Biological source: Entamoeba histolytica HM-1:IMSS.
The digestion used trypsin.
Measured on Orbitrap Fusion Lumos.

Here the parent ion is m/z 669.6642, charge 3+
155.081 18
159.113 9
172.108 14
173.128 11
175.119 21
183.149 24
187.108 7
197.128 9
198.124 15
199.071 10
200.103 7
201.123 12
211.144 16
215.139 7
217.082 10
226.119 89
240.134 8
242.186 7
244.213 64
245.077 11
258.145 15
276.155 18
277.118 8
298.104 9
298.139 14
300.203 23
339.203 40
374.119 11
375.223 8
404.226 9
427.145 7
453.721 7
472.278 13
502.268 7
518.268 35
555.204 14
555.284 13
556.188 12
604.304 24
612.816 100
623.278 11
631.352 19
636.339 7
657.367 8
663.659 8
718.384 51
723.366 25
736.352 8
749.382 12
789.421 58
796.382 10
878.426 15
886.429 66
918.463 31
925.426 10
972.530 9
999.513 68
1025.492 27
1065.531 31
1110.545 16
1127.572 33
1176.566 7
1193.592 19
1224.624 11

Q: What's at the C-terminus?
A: Arginine, written R.

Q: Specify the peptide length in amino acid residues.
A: It contains 17 residues.

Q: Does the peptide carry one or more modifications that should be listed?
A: Nope.

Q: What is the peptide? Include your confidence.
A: QADEELKQFEASLNTQR
Match confidence: 99%

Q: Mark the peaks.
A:
  172.108 a2
  175.119 y1
  200.103 b2
  298.104 b3-NH3
  374.119 int DEE
  404.226 y3
  427.145 b4-NH3
  518.268 y4
  555.204 b5-H2O
  556.188 b5-NH3
  631.352 y5
  663.659 p-H2O 3+
  718.384 y6
  736.352 b13-H2O 2+
  789.421 y7
  796.382 b7-H2O
  918.463 y8
  925.426 b8-NH3
  1065.531 y9
  1176.566 y10-NH3
  1193.592 y10

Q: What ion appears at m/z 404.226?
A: That peak, m/z 404.226, is y3: the last 3 residues (TQR), charge 1+.